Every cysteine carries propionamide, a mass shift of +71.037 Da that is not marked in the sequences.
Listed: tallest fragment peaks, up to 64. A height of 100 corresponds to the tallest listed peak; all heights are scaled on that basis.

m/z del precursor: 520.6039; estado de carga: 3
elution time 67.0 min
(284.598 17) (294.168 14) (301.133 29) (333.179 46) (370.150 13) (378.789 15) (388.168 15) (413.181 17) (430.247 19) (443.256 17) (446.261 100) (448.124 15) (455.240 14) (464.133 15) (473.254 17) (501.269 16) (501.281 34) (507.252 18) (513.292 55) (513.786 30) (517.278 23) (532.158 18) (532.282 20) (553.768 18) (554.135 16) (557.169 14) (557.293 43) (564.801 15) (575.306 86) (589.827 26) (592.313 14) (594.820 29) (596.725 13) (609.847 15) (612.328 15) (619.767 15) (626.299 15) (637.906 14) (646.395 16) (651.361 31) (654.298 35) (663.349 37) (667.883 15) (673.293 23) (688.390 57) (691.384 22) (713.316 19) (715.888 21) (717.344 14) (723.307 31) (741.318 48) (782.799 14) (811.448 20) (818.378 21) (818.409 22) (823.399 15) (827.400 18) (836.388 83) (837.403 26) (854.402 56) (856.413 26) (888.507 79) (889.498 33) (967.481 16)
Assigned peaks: y3 +GEK at 333.179 | y4 +L at 446.261 | y5 +E at 575.306 | y6 +L at 688.390 | y8 +SL at 888.507 | y9++ +H at 513.292 | y10++ +Y at 594.820 | y11++ +L at 651.361 | y12++ +E at 715.888 | y5-H2O at 557.293 | b6-H2O at 741.318 | b7-H2O at 854.402 | YH internal at 301.133
Candidate sequences:
#1 EELYHSLLELGEK, probability 99%
Modifications: none
Molecular formula: C70H110N16O24
Error: +1.3 ppm
Intensity explained: 39%
Bond coverage: 9 of 12
Taxon: Homo sapiens
Measured neutral mass: 1558.790 Da
Residues whose order the peaks leave open: S6-L7, G11-K13

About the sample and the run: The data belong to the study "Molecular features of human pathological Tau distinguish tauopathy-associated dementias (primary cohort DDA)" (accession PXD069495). Source organism: Homo sapiens. Sample details: material: cerebral cortex; clinical group: chronic traumatic encephalopathy; extract: sarkosyl-insoluble fraction. The protease used was trypsin. Acquisition instrument: timsTOF Pro.